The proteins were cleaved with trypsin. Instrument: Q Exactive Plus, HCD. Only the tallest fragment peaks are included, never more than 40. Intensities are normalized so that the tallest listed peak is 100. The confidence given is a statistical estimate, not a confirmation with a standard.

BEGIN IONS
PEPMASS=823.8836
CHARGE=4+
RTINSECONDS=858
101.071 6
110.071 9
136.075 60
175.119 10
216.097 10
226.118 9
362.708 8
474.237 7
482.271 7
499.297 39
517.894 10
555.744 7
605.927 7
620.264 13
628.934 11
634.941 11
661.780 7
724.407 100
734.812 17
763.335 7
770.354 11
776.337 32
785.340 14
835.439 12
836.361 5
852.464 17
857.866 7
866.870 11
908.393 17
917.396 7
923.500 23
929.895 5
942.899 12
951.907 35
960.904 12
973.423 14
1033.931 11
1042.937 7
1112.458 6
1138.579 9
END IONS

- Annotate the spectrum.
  {"175.119": "y1 +R", "499.297": "y4 +PNL", "724.407": "y6 +PQ", "362.708": "y6^2", "852.464": "y7 +Q", "923.500": "y8 +A", "1138.579": "y10 +SQ", "474.237": "b2 +(tmt)-ED", "836.361": "b6", "973.423": "b7 +H", "555.744": "b8^2 +H", "620.264": "b9^2 +E", "734.812": "b11^2 +TQ", "785.340": "b12^2 +T", "866.870": "b13^2 +Y", "917.396": "b14^2 +T", "960.904": "b15^2 +S", "482.271": "y4-17", "835.439": "y7-17", "661.780": "b10-18^2", "776.337": "b12-18^2", "857.866": "b13-18^2", "908.393": "b14-18^2", "951.907": "b15-18^2", "1033.931": "b16-17^2", "216.097": "internal SQ", "226.118": "internal QP", "101.071": "imm(Q)", "110.071": "imm(H)", "136.075": "imm(Y)"}

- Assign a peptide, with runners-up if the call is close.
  {"(tmt)-EDSSGMHHETQTYTSYASQAQPQPNLR": 0.99}

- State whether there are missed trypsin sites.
  None.

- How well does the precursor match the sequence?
  theoretical_mz=823.8836; error=0.0 ppm.

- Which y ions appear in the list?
  y1, y4, y6, y7, y8 and y10.

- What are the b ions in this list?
  b2, b6, b7, b8, b9, b11, b12, b13, b14 and b15.